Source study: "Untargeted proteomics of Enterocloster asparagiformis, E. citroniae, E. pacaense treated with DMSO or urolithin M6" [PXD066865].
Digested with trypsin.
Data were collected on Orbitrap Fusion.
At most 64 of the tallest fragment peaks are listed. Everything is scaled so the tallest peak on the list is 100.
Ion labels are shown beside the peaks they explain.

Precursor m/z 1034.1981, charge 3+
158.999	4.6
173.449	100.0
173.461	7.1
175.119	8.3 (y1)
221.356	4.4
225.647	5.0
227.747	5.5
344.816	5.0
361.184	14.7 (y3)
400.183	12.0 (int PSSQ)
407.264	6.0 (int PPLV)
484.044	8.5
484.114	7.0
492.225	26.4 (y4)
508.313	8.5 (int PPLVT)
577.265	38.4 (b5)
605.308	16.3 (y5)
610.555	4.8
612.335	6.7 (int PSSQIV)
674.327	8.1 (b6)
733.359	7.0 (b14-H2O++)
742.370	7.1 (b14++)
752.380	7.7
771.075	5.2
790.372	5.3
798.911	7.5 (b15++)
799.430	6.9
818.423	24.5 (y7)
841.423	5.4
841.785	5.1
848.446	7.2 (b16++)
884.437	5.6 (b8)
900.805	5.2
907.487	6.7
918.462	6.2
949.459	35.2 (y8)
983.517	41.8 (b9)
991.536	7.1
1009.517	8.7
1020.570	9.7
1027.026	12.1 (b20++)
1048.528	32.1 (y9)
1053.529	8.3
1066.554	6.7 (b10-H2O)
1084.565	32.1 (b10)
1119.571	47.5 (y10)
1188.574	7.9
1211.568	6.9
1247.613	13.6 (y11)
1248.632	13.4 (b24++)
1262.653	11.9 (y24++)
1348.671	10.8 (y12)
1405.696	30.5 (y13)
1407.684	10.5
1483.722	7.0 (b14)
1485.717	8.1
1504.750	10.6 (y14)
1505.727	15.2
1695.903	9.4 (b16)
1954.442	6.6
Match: KDFGEPPLVTPSSQIVGTQAVMNVIMGER
Est. probability: 0.99
Calculated mass: 3099.5733 Da
Precursor mass error: -0.3 ppm
Explained intensity: 64%
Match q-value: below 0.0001
Residues the ladder does not order: K1-E5, P7-L8, P11-Q14, N23-V24, G27-E28